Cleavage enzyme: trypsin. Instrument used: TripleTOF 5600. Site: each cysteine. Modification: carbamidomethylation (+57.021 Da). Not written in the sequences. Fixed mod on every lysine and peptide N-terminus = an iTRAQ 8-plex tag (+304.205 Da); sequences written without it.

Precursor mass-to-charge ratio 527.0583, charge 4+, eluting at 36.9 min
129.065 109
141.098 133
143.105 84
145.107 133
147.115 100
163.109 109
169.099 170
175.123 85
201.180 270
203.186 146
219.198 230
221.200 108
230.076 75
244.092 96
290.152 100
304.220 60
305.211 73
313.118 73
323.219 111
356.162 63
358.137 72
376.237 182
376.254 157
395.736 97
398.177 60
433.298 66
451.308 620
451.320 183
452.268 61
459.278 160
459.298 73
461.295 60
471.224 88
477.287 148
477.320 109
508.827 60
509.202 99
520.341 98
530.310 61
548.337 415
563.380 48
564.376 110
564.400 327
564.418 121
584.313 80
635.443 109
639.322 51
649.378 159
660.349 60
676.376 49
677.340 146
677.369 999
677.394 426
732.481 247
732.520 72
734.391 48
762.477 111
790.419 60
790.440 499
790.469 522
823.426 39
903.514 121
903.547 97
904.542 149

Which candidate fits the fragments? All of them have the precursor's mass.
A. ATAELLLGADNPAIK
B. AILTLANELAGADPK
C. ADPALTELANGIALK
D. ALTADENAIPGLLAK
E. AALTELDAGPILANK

Answer: A
The b and y ions that match come to 9 for A, 2 for B, 4 for C, 3 for D and 5 for E.

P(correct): 0.99
Marked peaks: 244.092 -> internal GAD | 358.137 -> internal GADN | 376.254 -> b1 | 451.320 -> y1 | 459.278 -> b2-H2O | 520.341 -> a3 | 548.337 -> b3 | 564.400 -> y2 | 635.443 -> y3 | 677.369 -> b4 | 732.481 -> y4 | 790.469 -> b5 | 903.547 -> b6